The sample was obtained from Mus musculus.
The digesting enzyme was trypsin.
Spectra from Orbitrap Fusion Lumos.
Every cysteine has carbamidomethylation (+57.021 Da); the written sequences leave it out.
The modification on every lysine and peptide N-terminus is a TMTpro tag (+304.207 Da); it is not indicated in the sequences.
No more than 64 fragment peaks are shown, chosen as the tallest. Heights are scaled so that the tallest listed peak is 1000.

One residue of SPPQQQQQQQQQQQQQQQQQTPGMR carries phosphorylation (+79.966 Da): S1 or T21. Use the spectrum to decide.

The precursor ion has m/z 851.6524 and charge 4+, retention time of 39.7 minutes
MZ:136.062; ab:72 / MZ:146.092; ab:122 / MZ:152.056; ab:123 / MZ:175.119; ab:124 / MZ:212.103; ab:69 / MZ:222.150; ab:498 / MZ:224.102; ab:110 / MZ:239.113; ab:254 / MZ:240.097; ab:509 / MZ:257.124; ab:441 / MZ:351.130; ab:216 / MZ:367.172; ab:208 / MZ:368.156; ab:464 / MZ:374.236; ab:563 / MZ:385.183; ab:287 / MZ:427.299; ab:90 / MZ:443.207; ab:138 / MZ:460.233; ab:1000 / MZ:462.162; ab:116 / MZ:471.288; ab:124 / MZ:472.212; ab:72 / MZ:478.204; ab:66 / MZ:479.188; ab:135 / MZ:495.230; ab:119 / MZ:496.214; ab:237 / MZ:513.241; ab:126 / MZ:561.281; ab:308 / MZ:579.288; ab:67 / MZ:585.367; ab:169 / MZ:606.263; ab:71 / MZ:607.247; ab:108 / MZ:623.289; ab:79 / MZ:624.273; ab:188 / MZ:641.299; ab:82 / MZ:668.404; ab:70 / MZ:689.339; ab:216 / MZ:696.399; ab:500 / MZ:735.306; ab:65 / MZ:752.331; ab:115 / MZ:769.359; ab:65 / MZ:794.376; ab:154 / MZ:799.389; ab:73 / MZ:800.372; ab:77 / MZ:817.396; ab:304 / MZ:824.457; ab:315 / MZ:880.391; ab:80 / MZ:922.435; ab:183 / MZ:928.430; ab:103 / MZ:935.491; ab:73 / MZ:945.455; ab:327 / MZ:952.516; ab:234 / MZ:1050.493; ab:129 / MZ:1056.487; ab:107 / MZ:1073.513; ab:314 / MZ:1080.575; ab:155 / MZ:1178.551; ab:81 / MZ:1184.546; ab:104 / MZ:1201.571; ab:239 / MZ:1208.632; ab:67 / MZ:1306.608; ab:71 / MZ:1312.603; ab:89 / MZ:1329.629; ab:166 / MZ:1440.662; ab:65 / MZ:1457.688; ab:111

The modification lies on S1, hence S(+79.97)PPQQQQQQQQQQQQQQQQQTPGMR. Putting the modification on S1 matches y5 at 561.281, y8 at 945.455 and y9 at 1073.513; putting it on T21 does not.

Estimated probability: 99%
Identified fragments: y1 175.119, y4 460.233, y5 561.281, y6 689.339, y7 817.396, y8 945.455, y9 1073.513, y10 1201.571, y11 1329.629, y12 1457.688, b1 472.212, b4 794.376, b5 922.435, b6 1050.493, b7 1178.551, b8 1306.608, y4-NH3 443.207, y7-H2O 799.389, y7-NH3 800.372, y8-NH3 928.430, y9-NH3 1056.487, y10-NH3 1184.546, y11-NH3 1312.603, y12-NH3 1440.662, b2-H3PO4 471.288, b4-H3PO4 696.399, b5-H3PO4 824.457, b6-H3PO4 952.516, b7-H3PO4 1080.575, b8-H3PO4 1208.632, internal QQ 257.124, internal QQQ 385.183, internal QQQQ 513.241, internal PPQQQ 579.288